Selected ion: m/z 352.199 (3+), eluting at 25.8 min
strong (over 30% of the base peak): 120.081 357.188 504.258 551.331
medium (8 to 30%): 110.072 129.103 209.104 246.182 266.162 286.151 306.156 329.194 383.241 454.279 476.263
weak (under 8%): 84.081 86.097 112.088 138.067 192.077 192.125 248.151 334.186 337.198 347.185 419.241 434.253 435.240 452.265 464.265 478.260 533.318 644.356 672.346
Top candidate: REAFPAHKV (very high, 99%)
Chemical formula: C48H75N15O12
Calculated monoisotopic mass: 1053.5720 Da
Explained intensity: 92%
Bonds covered: 6 of 8
Precursor neutral mass: 1053.575 Da
Peak annotations: 84.08 is immonium K-17, 110.07 is immonium H, 112.09 is immonium R-17, 120.08 is immonium F, 192.13 is y3(2+), 209.10 is internal AH, 246.18 is y2, 266.16 is internal HK, 286.15 is b2, 306.16 is internal PAH, 329.19 is a3, 337.20 is internal AHK, 357.19 is b3, 383.24 is y3, 434.25 is internal PAHK, 454.28 is y4, 476.26 is a4, 504.26 is b4, 551.33 is y5, 644.36 is a6, 672.35 is b6

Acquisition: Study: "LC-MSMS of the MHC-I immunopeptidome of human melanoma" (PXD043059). The sample was taken from Homo sapiens. Conditions of this sample: extract: MHC class I immunoprecipitated peptides. There was no protease digestion in this experiment. These spectra were measured on orbitrap.